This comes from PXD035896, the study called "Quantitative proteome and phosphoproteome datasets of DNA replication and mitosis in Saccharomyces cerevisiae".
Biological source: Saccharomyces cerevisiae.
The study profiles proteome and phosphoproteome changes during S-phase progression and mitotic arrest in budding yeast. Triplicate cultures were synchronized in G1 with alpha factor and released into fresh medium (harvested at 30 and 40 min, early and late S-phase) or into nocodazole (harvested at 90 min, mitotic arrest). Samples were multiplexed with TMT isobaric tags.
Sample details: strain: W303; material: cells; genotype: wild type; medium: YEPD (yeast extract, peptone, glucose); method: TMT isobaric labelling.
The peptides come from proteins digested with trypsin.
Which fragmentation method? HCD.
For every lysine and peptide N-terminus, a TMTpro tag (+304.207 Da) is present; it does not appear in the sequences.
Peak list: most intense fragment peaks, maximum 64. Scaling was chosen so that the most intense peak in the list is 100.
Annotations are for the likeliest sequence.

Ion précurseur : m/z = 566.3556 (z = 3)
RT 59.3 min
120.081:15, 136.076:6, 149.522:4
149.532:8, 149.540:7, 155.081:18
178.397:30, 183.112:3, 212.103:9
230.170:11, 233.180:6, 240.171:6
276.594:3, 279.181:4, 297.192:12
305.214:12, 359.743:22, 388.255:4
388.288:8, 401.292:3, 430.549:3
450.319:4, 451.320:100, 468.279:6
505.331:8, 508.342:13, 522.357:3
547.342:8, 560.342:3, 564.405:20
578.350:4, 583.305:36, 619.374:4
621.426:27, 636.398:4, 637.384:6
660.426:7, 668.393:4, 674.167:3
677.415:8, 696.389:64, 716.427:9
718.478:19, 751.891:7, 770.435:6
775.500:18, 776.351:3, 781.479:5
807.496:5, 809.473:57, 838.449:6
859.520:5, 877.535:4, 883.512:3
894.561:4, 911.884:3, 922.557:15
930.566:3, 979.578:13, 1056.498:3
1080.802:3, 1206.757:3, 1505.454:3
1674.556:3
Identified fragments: y1 451.320 | y2 564.405 | y3 621.426 | y4 718.478 | y4 2+ 359.743 | y5 775.500 | y5 2+ 388.255 | b1 468.279 | b2 583.305 | b3 696.389 | b4 809.473 | b5 922.557 | b6 979.578 | a3 668.393 | a4 781.479 | a5 894.561 | int(GP) 155.081 | int(GPG) 212.103 | imm(Y) 136.076 | cleaved tag 305.214
Putative peptide: YDLLLGPGIK - confident
Modified residues: only the fixed ones
Formula: C68[13C]14H135N13[15N]4O20
Monoisotopic mass: 1696.0420 Da
Mass error: +1.7 ppm
Share of listed intensity explained: 63%
Bonds covered: 9 of 9
Taxon: Saccharomyces cerevisiae
Neutral mass: 1696.045 Da
Order not fixed by the main ion series: none